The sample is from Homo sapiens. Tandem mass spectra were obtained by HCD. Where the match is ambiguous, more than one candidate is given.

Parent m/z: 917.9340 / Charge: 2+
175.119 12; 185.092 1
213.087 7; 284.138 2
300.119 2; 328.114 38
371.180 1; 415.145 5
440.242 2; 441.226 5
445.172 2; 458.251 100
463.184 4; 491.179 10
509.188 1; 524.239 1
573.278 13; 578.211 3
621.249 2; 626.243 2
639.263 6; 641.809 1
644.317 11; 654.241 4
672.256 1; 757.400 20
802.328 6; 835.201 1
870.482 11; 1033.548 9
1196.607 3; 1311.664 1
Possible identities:
1) (pyro)-QLSPDDYYILADPWR [0.99]
PTMs: cyclisation to pyroglutamate on the N-terminus
Monoisotopic mass: 1833.8574 Da
Cleavages seen: 9 of 14
Protein: E3 ubiquitin-protein ligase Jade-2 (JADE2, Q9NQC1)
Residues: 68-82
Protein's organism: Homo sapiens
Annotated peaks:
458.251	y3
328.114	PDD internal
757.400	y6
573.278	y4
175.119	y1
644.317	y5
870.482	y7
491.179	PDDY internal
1033.548	y8
213.087	PD internal
639.263	b6
802.328	b7
415.145	SPDD internal
441.226	y3-NH3
654.241	PDDYY internal
1196.607	y9
300.119	SPD internal
621.249	b6-H2O
440.242	y3-H2O
284.138	PW internal
185.092	SP internal
524.239	b5